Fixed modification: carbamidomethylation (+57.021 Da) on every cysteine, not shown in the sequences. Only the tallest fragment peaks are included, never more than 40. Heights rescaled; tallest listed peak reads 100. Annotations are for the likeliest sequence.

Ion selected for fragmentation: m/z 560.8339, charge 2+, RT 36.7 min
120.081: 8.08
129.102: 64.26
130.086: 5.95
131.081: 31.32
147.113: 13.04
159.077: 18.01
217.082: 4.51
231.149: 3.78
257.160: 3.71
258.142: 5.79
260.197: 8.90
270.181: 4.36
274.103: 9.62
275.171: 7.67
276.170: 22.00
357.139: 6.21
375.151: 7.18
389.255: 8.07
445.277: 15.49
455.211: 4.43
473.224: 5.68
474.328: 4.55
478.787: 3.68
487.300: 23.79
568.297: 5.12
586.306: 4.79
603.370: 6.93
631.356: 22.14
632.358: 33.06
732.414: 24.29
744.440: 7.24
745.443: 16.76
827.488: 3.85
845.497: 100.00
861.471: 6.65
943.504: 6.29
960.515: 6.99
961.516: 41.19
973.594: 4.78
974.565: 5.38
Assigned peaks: 147.11 [y1 +K], 260.20 [y2 +L], 474.33 [y4 +TI], 603.37 [y5 +E], 732.41 [y6 +E], 845.50 [y7 +L], 973.59 [y8 +K], 487.30 [y8²⁺], 276.17 [b2 +FK], 389.26 [b3 +L], 861.47 [b7], 129.10 [y1-H2O], 130.09 [y1-NH3], 827.49 [y7-H2O], 478.79 [y8-NH3²⁺], 473.22 [int(LEET)], 120.08 [immonium F]
Call: FKLEETILK, 99%
Formula: C53H89N11O15; Calculated monoisotopic mass: 1119.6540 Da; Mass error: -0.6 ppm; Bonds covered: 7 of 8; Residues whose order the peaks leave open: T6-I7
Likely interfering peptide: SADTLWGIQK, charge 2, m/z 559.79; its peaks: 159.08 [b2], 274.10 [b3], 275.17 [y2], 375.15 [b4], 445.28 [y4], 631.36 [y5], 744.44 [y6], 960.52 [y8]

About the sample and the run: Proteolysis: trypsin. Run on LTQ Orbitrap Elite, fragmented with HCD.